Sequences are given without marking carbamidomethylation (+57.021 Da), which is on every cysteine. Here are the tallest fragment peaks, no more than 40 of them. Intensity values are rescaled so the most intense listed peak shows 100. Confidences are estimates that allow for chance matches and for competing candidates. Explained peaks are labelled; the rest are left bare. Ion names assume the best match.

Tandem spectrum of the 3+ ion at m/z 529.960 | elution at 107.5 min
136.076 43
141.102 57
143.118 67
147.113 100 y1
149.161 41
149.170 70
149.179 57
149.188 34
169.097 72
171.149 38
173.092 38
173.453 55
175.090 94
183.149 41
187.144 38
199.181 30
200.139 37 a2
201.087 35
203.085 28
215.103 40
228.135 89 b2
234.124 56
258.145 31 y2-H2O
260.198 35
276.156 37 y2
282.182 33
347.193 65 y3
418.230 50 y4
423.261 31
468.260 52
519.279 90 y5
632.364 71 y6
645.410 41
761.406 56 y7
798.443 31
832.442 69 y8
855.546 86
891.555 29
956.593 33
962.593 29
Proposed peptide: ININSTIAELTAAEK
Confidence in the match: confident, 99%
Modified residues: none; Chemical formula: C68H118N18O25; Theoretical neutral mass: 1586.8516 Da; Matched intensity: 34%; Backbone bonds with an ion: 9 of 14; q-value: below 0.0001; From protein: Fusobacterium outer membrane protein family (HMPREF0397_1154, D5RD69)

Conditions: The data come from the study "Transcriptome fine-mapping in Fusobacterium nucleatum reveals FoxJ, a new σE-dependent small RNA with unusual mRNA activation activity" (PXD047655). Origin (species): Fusobacterium nucleatum subsp. nucleatum ATCC 23726. Sample conditions: strain: ATCC 23726; material: cells; genome: NZ_CP028109.1. The proteins were cleaved with trypsin. Mass spectrometer: Orbitrap Fusion. Fragmentation method: HCD.